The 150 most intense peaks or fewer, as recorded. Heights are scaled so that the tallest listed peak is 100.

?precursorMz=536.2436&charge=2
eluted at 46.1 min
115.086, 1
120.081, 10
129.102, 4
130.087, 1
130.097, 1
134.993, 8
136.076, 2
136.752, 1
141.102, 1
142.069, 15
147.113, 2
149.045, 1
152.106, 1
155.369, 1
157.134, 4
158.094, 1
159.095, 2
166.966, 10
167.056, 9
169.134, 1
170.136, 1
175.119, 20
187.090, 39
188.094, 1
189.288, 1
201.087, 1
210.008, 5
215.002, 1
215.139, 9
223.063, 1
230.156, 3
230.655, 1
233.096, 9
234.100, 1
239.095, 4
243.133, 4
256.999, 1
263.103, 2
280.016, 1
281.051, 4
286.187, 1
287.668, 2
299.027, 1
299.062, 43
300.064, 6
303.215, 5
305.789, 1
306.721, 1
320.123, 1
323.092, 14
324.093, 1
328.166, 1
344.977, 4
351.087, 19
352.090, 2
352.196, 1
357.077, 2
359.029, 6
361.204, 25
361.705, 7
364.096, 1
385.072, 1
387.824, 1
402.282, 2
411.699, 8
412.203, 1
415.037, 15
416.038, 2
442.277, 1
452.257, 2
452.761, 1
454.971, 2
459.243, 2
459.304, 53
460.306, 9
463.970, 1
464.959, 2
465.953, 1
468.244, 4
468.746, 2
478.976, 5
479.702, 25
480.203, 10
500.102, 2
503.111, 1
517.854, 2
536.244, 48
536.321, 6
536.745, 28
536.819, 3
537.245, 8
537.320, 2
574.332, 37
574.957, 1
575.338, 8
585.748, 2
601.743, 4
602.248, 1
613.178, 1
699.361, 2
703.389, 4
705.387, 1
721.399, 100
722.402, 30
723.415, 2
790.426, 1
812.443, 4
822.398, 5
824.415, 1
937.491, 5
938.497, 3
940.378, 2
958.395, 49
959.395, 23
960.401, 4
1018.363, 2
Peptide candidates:
* (carb)-M(ox)C(cam)FDGVKR	90%
Molecular formula: C43H70N14O14S2
Calculated monoisotopic mass: 1070.4637 Da
Error: +8.3 ppm
Cleavages seen: 6 of 7
From protein: Eukaryotic translation initiation factor 1A, X-chromosomal (EIF1AX, P47813)
Residues: 50-57
Species: Homo sapiens
Observed mass: 1070.473 Da
Stretches of unproven order: M1-C2
Assignments:
175.12,y1
303.22,y2
402.28,y3
459.30,y4
230.16,y4^2
574.33,y5
287.67,y5^2
721.40,y6
361.20,y6^2
613.18,b4
158.09,y1-NH3
286.19,y2-NH3
442.28,y4-NH3
703.39,y6-H2O
352.20,y6-H2O^2
263.10,int FD
320.12,int FDG
120.08,F immonium
230.66,y4^2 iso1
361.71,y6^2 iso1
460.31,y4 iso1
575.34,y5 iso1
722.40,y6 iso1

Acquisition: Source organism: Homo sapiens. Fragmentation technique: HCD.